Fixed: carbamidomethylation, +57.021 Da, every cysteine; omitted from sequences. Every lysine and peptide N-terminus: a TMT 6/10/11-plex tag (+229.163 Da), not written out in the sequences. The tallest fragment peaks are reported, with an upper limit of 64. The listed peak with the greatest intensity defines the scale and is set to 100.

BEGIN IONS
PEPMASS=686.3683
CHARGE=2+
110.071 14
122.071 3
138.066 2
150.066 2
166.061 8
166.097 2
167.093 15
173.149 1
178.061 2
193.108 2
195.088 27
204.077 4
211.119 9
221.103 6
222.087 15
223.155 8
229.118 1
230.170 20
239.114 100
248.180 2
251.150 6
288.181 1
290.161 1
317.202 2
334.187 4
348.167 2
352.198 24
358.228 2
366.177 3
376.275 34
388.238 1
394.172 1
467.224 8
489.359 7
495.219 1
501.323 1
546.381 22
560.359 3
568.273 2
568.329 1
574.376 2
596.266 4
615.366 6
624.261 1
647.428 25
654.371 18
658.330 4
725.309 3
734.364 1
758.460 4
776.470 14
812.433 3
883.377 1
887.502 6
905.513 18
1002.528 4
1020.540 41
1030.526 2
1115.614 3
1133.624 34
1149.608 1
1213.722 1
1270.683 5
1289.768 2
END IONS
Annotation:
230.17  cleaved tag
317.20  b1
376.28  y1
574.38  y3
654.37  prec-CH4SO(2+)
734.36  b5-CH4SO
Matches:
  SYGM[Oxidation]NPTK (85%)
  something unlisted (15%)
Modifications: oxidation on M4 | Formula: C54[13C]8H100N12[15N]2O18S | Error: -3.6 ppm | Share of listed intensity explained: 14% | Bonds covered: 3 of 7 | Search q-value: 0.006 | Observed mass: 1370.722 Da | Residues whose order the peaks leave open: Y2-N5, P6-T7

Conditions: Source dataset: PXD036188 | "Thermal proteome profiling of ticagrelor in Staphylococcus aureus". Organism of origin: Staphylococcus aureus. Cells or lysate treated with ticagrelor doses, heated across a temperature range; soluble protein collected, processed by modified SP3, trypsin-digested, TMT-labelled, analysed by shotgun LC-MS/MS on a Q Exactive Orbitrap. Sample details: tmt mix: ticagrelor doses and temperatures (2D thermal proteome profiling). Protein digestion was performed with trypsin. For these measurements the instrument was Q Exactive.